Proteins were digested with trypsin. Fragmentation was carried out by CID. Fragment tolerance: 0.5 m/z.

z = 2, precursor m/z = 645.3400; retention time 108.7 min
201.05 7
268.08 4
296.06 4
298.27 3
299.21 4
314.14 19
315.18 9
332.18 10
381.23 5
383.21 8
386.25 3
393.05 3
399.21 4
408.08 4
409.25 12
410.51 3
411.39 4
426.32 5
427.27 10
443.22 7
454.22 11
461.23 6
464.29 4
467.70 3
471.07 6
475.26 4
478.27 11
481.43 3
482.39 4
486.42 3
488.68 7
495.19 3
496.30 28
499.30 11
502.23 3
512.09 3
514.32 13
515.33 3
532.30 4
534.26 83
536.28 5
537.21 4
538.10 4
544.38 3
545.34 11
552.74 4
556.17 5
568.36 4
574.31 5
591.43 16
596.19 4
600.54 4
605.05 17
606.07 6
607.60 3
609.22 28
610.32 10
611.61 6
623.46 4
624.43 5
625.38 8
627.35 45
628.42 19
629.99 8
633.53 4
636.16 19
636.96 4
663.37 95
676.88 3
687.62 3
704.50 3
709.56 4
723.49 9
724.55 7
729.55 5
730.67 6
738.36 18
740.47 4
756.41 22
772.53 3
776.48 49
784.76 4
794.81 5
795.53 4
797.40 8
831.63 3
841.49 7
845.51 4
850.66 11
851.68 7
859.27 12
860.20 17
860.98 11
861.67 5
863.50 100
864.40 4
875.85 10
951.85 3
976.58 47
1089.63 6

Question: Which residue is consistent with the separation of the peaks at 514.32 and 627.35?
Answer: A gap of 113.03 fits leucine or isoleucine (L/I), residue mass 113.08.

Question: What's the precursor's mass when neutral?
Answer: Computed: 1288.665 Da. Method: (m/z − 1.00728) × 2.

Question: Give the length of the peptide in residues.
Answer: The peptide has 11 residues.

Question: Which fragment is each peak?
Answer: b2 at 201.05, b3 at 314.14, y5 2+ at 332.18, a4 at 399.21, b4-H2O at 409.25, b4 at 427.27, b5-H2O at 496.30, b5 at 514.32, b5 isotope at 515.33, y4 at 534.26, y9 2+ at 545.34, b6 at 627.35, b6 isotope at 628.42, y5 at 663.37, b7-H2O at 738.36, b7 at 756.41, y6 at 776.48, y7-H2O at 845.51, y7 at 863.50, y7 isotope at 864.40, y8 at 976.58, y9 at 1089.63

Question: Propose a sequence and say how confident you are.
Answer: EAILSIEPFDR (confident)

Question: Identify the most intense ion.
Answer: Peak at m/z 863.50, assigned y7: the last 7 residues (SIEPFDR), charge 1+.

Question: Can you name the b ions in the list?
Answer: b2, b3, b4, b5, b6 and b7.